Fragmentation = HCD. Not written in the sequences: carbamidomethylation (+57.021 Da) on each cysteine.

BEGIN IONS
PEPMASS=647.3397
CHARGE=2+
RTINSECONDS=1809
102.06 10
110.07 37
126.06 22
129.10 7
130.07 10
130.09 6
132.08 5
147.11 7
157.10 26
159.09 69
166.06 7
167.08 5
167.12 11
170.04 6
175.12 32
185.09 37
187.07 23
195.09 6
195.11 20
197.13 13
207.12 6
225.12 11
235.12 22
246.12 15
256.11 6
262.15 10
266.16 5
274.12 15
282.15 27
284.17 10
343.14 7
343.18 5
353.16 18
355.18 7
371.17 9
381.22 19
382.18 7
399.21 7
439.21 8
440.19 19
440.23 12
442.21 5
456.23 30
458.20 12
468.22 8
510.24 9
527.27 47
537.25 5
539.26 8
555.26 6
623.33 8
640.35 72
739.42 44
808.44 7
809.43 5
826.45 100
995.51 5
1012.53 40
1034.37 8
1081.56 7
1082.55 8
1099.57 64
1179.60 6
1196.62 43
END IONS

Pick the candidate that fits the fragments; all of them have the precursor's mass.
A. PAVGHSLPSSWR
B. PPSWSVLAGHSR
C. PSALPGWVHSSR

(B)

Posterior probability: 99%
Annotation: y8 = 826.45; y6 = 640.35; W immonium = 159.09; y10 = 1099.57; y5 = 527.27; y7 = 739.42; y11 = 1196.62; y9 = 1012.53; H immonium = 110.07; internal-PS = 185.09; y1 = 175.12; y4 = 456.23; b3 = 282.15; internal-PS-CO = 157.10; b2 = 195.11; internal-PSW-H2O = 353.16; internal-SW = 274.12; internal-SW-CO = 246.12; internal-PSWS = 458.20; a4 = 440.23; a2 = 167.12; y2 = 262.15; internal-PSW = 371.17; y5-NH3 = 510.24; y10-NH3 = 1082.55; y4-NH3 = 439.21; y6-NH3 = 623.33; b4 = 468.22; y8-H2O = 808.44; y3-NH3 = 382.18; y3 = 399.21; y10-H2O = 1081.56; y11-NH3 = 1179.60; b5 = 555.26; internal-GH = 195.09; internal-SW-H2O = 256.11; y8-NH3 = 809.43; y9-NH3 = 995.51; internal-PS-H2O = 167.08; b5-H2O = 537.25